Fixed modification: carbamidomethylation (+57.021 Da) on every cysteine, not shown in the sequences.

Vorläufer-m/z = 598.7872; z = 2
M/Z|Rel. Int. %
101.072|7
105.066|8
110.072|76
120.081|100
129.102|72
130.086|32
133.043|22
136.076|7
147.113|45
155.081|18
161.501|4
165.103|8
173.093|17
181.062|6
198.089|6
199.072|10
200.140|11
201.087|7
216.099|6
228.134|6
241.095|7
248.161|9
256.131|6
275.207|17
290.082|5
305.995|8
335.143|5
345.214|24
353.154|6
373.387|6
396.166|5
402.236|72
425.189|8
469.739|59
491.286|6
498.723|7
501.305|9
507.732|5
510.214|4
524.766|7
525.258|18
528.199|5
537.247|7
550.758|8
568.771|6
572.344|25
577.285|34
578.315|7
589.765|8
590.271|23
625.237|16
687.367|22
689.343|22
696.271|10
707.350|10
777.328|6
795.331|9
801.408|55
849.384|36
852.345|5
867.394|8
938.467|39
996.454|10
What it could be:
- [Carbamyl]-SQHNDAVGPTK | good, 85%
Modified residues: carbamylation on the N-terminus
Formula: C48H77N17O19
Monoisotopic mass: 1195.5582 Da
Explained intensity: 61%
Cleavages seen: 9 of 10
Marked peaks: {"y1": 147.113, "y2": 248.161, "y3": 345.214, "y4": 402.236, "y5": 501.305, "y6": 572.344, "y7": 687.367, "y8": 801.408, "y9": 938.467, "y9^2+": 469.739, "b3": 396.166, "b4": 510.214, "b5": 625.237, "b6": 696.271, "b7": 795.331, "b8": 852.345, "y1-H2O": 129.102, "y1-NH3": 130.086, "y10-H2O^2+": 524.766, "y10-NH3^2+": 525.258, "b2-H2O": 241.095, "b7-H2O": 777.328, "parent-NH3^2+": 590.271, "GP internal": 155.081, "AVG internal": 228.134, "GPT internal": 256.131, "imm. Q": 101.072, "imm. H": 110.072}

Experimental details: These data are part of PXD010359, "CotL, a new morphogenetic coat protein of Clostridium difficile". Organism(s): Clostridioides difficile 630. Conditions of this sample: strain: 630; material: spores; extract: total spore proteins, urea 8 M. Protease: trypsin. Precursors were fragmented using HCD; instrument: Q Exactive HF.